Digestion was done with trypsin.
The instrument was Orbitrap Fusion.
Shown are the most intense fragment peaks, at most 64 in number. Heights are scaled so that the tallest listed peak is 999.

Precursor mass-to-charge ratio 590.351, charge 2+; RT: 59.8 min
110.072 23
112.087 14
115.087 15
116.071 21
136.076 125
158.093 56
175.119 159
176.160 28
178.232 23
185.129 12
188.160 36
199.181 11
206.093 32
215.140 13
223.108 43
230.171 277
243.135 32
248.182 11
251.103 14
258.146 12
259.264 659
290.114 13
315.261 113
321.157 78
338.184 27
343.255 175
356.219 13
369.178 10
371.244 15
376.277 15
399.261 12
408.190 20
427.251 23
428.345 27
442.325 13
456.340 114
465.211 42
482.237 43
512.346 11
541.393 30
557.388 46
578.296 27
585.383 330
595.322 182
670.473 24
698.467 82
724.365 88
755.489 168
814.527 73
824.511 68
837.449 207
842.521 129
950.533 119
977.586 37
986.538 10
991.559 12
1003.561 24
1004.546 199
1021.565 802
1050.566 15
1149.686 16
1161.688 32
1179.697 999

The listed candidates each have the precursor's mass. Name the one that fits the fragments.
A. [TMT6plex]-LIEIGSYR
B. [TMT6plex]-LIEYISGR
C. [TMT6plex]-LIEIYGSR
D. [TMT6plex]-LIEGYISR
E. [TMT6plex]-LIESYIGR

A = [TMT6plex]-LIEIGSYR. Matches among the b and y ions: 12 for A, 7 for B, 9 for C, 7 for D and 7 for E.

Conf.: very strong
Fragment ions: y1 = 175.119, y2 = 338.184, y4 = 482.237, y5 = 595.322, y6 = 724.365, y7 = 837.449, b1 = 343.255, b2 = 456.340, b3 = 585.383, b4 = 698.467, b5 = 755.489, b6 = 842.521, y1-NH3 = 158.093, y2-NH3 = 321.157, y3-NH3 = 408.190, y4-NH3 = 465.211, y5-NH3 = 578.296, b6-H2O = 824.511, a1 = 315.261, a2 = 428.345, a3 = 557.388, a4 = 670.473, a6 = 814.527, precursor = 1179.697, int. IGS = 258.146, int. IEI = 356.219, R-NH3 immonium = 112.087, Y immonium = 136.076, intact tag = 230.171